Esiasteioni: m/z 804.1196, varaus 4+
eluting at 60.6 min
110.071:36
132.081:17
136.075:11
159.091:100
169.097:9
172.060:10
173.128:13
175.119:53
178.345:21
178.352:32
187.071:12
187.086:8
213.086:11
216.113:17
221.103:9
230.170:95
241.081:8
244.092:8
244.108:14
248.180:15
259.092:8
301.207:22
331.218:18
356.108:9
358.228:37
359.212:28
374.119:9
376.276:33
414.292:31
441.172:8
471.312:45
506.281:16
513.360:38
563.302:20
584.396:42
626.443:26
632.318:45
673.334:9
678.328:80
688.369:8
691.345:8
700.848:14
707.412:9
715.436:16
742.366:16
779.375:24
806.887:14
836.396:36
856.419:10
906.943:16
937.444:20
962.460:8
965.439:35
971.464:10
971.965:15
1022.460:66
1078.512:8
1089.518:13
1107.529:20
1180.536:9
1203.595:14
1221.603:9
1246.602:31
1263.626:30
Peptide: [+229.1629]-EFGDTGEGWETVEM[+15.9949]HPAYTEEELRR
Reliability: confident
Chemical formula: C136[13C]4H206N35[15N]O49S
Mass error: -2.1 ppm
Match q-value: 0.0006
Protein: Nucleobindin-1 (NUCB1, Q02818)
Species: Homo sapiens
Order not shown by the fragments: W9-M14, P16-L23
Interpreted peaks:
110.071:36 [imm. H]
132.081:17 [?]
136.075:11 [imm. Y]
159.091:100 [imm. W]
169.097:9 [int PA]
172.060:10 [?]
173.128:13 [?]
175.119:53 [y1+]
178.345:21 [?]
178.352:32 [?]
187.071:12 [int GE]
187.086:8 [?]
213.086:11 [?]
216.113:17 [int GW-CO]
221.103:9 [?]
230.170:95 [intact tag]
241.081:8 [int EE-H2O]
244.092:8 [int GEG]
244.108:14 [int GW]
248.180:15 [?]
259.092:8 [int EE]
301.207:22 [?]
331.218:18 [y2+]
356.108:9 [?]
358.228:37 [?]
359.212:28 [b1+]
374.119:9 [?]
376.276:33 [?]
414.292:31 [?]
441.172:8 [?]
471.312:45 [?]
506.281:16 [b2+]
513.360:38 [?]
563.302:20 [b3+]
584.396:42 [?]
626.443:26 [?]
632.318:45 [y10++]
673.334:9 [?]
678.328:80 [b4+]
688.369:8 [?]
691.345:8 [?]
700.848:14 [y11++]
707.412:9 [?]
715.436:16 [?]
742.366:16 [?]
779.375:24 [b5+]
806.887:14 [?]
836.396:36 [b6+]
856.419:10 [?]
906.943:16 [?]
937.444:20 [a7+]
962.460:8 [?]
965.439:35 [b7+]
971.464:10 [?]
971.965:15 [?]
1022.460:66 [b8+]
1078.512:8 [y8-NH3+]
1089.518:13 [?]
1107.529:20 [?]
1180.536:9 [y19-H2O++]
1203.595:14 [?]
1221.603:9 [?]
1246.602:31 [y10-NH3+]
1263.626:30 [y10+]

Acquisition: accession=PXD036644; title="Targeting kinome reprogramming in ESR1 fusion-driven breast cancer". Species listed for the study: Homo sapiens and Mus musculus. Peptides were produced with trypsin as the protease. Acquisition: HCD on LTQ Orbitrap.